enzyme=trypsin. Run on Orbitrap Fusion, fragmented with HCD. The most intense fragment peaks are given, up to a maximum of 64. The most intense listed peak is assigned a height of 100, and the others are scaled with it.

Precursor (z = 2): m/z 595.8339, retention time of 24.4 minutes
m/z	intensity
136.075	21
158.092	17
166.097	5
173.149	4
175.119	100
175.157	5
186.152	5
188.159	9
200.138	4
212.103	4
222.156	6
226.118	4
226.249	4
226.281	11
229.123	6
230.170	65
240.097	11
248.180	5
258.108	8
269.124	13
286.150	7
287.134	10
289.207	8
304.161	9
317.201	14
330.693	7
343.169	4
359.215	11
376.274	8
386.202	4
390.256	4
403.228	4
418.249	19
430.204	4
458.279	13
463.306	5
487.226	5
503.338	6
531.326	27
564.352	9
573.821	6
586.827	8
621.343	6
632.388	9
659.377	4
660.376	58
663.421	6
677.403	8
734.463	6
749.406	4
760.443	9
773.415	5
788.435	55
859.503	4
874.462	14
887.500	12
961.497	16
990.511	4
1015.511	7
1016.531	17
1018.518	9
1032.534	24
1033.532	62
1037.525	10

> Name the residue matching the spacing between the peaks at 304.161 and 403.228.
Gap: 99.067 | Match: valine (V) | Residue mass: 99.068

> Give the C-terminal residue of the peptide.
Arginine, R.

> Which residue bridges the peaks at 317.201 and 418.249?
They sit 101.048 apart, and that matches threonine (T) (residue mass 101.048).

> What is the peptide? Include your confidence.
(tmt)-STLEQVER
Certainty: 99%
Other contenders: -

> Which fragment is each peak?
[(175.12, "y1+"), (304.16, "y2+"), (403.23, "y3+"), (773.42, "y6+"), (874.46, "y7+"), (317.20, "b1+"), (418.25, "b2+"), (660.38, "b4+"), (788.44, "b5+"), (887.50, "b6+"), (158.09, "y1-NH3+"), (286.15, "y2-H2O+"), (287.13, "y2-NH3+"), (386.20, "y3-NH3+"), (289.21, "a1+"), (390.26, "a2+"), (503.34, "a3+"), (760.44, "a5+"), (859.50, "a6+"), (586.83, "precursor-H2O++"), (240.10, "int(EQ-H2O)"), (258.11, "int(EQ)"), (230.17, "cleaved tag")]

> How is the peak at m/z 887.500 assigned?
That peak, m/z 887.500, is b6+: the first 6 residues (STLEQV), charge 1+.

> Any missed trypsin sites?
The peptide contains none.

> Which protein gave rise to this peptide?
Centrosome-associated protein CEP250 (CEP250, Q9BV73), residues 2298 to 2305.

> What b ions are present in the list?
b1, b2, b4, b5 and b6.